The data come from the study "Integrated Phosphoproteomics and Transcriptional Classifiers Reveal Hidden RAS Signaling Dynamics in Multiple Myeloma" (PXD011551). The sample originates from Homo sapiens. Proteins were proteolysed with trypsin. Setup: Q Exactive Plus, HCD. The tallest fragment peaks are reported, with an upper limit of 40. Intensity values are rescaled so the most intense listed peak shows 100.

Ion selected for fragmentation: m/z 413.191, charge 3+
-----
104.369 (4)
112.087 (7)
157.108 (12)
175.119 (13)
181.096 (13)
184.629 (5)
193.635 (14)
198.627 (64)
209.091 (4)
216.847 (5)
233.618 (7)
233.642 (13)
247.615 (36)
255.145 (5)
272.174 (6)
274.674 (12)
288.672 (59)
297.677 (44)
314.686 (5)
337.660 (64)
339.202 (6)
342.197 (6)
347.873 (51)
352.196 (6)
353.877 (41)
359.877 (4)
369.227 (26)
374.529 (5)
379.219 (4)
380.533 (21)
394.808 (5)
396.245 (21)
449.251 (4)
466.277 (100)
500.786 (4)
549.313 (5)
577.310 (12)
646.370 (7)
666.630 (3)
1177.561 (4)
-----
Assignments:
mz,ion
175.12,y1
272.17,y2
369.23,y3
466.28,y4
233.64,y4(2+)
157.11,b2(2+)
247.62,b3(2+)
255.15,y2-NH3
352.20,y3-NH3
449.25,y4-NH3
549.31,y5-H3PO4
646.37,y6-H3PO4
396.25,b3-H3PO4
198.63,b3-H3PO4(2+)
337.66,b5-H3PO4(2+)
380.53,precursor-H3PO4(3+)
112.09,immonium R-NH3
Possible peptides:
- RRT[Phospho]PT[Phospho]PPPR (99%)
Mods: phosphorylation on T3 and phosphorylation on T5
Cleavages seen: 6 of 8